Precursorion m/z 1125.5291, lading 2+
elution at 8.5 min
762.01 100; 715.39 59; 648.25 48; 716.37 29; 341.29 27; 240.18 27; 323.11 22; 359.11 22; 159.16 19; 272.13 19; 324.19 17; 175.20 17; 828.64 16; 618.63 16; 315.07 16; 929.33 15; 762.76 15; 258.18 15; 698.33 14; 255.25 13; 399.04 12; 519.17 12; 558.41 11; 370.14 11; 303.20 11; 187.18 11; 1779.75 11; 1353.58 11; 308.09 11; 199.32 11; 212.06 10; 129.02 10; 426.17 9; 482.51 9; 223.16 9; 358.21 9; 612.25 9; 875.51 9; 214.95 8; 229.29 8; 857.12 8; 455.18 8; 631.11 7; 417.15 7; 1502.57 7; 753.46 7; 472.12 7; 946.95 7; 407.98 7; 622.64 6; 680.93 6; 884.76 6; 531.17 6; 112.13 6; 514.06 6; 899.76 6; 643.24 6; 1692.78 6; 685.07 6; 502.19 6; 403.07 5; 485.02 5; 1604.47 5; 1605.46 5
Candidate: EQTLSSSGESWETLPGKEER
P(correct): 99%
Modifications: none
Elemental formula: C94H148N26O38
Calculated mass: 2249.0448 Da
Error: -0.5 ppm
Cleavages seen: 8 of 19
Observed mass: 2249.044 Da
Residues whose order the peaks leave open: E1-Q2, S5-E12, G16-E19
Fragment matches:
y1: 175.20
y5: 618.63
y6: 715.39
y7: 828.64
y8: 929.33
b2: 258.18
b3: 359.11
b4: 472.12
y6-NH3: 698.33
b2-H2O: 240.18
b3-H2O: 341.29
b4-NH3: 455.18
a5: 531.17
imm W: 159.16

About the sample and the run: Digestion was done with trypsin. The instrument was Orbitrap Fusion Lumos. Fragment m/z values are accurate only to about 0.5.